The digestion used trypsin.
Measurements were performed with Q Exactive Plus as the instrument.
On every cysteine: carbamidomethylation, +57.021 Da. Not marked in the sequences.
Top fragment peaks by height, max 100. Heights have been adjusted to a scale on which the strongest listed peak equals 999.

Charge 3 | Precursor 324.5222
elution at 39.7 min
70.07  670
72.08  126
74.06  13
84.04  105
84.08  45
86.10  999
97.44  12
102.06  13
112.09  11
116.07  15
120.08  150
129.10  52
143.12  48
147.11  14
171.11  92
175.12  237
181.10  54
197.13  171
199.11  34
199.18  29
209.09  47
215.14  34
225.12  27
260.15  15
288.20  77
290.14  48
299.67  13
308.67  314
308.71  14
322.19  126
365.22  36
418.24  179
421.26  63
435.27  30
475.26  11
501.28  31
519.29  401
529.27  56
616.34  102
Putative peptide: ELLPTKDR (0.99)
Modified residues: none | Precursor error: +0.0 ppm | Backbone bonds with an ion: 6 of 7 | Precursor neutral mass: 970.545 Da | Residues the ladder does not order: E1-L2
Interpreted peaks: immonium P (70.07), immonium T (74.06), immonium E-18 (84.04), immonium K-17 (84.08), immonium L/I (86.10), a1 (102.06), immonium R-17 (112.09), internal PT-28 (171.11), y1 (175.12), internal PT-18 (181.10), internal PT (199.11), a2 (215.14), b2-18 (225.12), y4^2 (260.15), y2 (290.14), y5-18^2 (299.67), y5^2 (308.67), y6^2 (365.22), y3 (418.24), y4-18 (501.28), y4 (519.29), y5 (616.34)